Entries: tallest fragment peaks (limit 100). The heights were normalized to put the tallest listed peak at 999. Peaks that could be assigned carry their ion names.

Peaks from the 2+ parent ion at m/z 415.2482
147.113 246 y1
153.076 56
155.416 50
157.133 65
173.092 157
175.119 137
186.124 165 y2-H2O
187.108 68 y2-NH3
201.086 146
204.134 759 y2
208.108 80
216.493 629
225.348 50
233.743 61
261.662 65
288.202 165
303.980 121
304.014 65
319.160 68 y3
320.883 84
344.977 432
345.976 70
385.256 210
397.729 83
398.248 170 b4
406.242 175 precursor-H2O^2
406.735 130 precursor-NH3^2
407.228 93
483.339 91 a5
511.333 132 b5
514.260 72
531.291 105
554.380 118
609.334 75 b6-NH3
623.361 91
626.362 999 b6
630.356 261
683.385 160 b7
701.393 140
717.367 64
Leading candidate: RGIALDGK
Match confidence: tentative
Other candidates: RGLALDGK - speculative
Neutral mass: 828.482 Da

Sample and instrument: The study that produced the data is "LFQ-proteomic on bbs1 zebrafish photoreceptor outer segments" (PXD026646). Sample: Danio rerio. Study of the role of Bbs1/BBSome in zebrafish photoreceptor outer segment protein composition. Outer segments were mechanically isolated and sucrose-gradient enriched from adult (5 month) zygotic bbs1 mutants and wild-type sibling controls (4 pooled samples each) and analysed by label-free quantitative proteomics. Protease: trypsin. Spectra were recorded on Q Exactive HF using HCD fragmentation.